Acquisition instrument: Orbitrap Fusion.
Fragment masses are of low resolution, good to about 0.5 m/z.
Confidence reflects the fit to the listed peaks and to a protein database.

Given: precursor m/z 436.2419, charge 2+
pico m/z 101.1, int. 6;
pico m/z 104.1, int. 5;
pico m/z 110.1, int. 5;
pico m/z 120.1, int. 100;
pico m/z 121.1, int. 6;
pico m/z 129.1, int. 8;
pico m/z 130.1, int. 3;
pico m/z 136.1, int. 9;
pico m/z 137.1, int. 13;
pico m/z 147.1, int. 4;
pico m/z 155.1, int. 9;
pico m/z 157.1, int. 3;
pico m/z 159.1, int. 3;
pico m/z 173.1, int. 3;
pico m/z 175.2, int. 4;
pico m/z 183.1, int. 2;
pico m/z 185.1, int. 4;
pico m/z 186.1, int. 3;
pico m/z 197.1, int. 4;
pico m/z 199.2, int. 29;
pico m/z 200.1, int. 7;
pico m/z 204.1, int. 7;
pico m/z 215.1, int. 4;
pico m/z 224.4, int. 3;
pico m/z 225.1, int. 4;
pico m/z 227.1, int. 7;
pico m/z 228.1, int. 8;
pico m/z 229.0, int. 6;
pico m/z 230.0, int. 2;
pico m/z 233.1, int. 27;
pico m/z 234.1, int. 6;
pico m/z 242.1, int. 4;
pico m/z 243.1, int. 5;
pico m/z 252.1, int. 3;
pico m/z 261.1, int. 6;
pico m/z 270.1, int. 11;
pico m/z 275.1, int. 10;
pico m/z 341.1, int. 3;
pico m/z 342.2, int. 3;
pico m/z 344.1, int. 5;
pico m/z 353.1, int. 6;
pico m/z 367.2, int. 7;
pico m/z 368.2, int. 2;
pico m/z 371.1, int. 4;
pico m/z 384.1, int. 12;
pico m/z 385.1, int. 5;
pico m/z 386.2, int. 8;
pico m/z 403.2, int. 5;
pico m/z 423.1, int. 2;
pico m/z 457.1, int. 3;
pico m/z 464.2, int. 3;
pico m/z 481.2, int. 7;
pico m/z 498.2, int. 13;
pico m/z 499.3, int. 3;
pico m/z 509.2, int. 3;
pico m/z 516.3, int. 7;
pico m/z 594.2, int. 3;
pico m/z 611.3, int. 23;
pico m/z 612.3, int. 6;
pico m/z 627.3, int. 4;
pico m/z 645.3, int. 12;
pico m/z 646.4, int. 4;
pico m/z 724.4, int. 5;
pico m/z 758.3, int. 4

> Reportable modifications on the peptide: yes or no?
Yes, the peptide bears a heavy SILAC label on K7.

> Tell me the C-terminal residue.
Lysine (K).

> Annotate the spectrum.
m/z 137.1: y1-H2O
m/z 155.1: y1
m/z 233.1: a2
m/z 243.1: b2-H2O
m/z 252.1: y2-H2O
m/z 261.1: b2
m/z 270.1: y2
m/z 367.2: y3-NH3
m/z 368.2: y3-NH3 13C
m/z 384.1: y3
m/z 481.2: y4-NH3
m/z 498.2: y4
m/z 499.3: y4 13C
m/z 594.2: y5-NH3
m/z 611.3: y5
m/z 612.3: y5 13C
m/z 724.4: y6

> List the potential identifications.
FLLNNDK[Label:13C(6)15N(2)] (0.99)

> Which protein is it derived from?
AP-1 complex subunit gamma-1 (AP1G1, O43747), residues 316 to 322.

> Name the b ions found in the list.
b2.

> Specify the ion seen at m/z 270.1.
m/z: 270.1 | Ion: y2 | Description: the last 2 residues (DK), charge 1+